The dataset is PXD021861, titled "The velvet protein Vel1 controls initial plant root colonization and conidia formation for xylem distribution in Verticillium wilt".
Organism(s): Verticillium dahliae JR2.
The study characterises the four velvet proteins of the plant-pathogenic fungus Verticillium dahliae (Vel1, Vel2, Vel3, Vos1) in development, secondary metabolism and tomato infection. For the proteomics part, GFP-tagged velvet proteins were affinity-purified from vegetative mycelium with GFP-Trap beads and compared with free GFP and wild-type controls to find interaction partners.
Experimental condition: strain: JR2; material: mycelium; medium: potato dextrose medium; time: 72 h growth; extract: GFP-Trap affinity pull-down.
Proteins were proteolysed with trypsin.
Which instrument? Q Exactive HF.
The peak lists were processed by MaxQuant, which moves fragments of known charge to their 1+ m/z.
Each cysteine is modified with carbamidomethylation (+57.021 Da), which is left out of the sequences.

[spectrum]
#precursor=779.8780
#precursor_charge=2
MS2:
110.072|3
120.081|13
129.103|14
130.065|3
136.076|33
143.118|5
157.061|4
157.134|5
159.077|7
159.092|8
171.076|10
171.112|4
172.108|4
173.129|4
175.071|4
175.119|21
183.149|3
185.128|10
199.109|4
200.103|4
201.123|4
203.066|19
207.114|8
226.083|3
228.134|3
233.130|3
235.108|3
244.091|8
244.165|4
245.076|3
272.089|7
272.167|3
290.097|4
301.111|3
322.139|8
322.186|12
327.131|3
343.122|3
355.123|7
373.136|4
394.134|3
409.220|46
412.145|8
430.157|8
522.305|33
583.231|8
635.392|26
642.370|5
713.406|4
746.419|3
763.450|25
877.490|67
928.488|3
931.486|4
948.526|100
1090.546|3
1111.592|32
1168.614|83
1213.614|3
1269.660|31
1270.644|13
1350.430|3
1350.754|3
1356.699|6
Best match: SN(deam)STGYANQLLSFR, 98%
Mods: deamidation on N2
Chemical formula: C67H103N19O24
Calculated mass: 1557.7423 Da
Mass error: -0.6 ppm
Matched intensity: 77%
Neutral mass: 1557.741 Da
Matched peaks:
948.526 → y8
1168.614 → y10
877.490 → y7
409.220 → y3
136.076 → immonium Y
522.305 → y4
1111.592 → y9
1269.660 → y11
635.392 → y5
763.450 → y6
175.119 → y1
203.066 → b2
120.081 → immonium F
322.186 → y2
430.157 → b5-H2O
322.139 → TGY internal
207.114 → YA-CO internal
272.089 → b3-H2O
159.077 → TG internal
1356.699 → y12
201.123 → LS internal
373.136 → b4-H2O
173.129 → LS-CO internal
290.097 → b3
175.071 → a2
746.419 → y6-NH3
235.108 → YA internal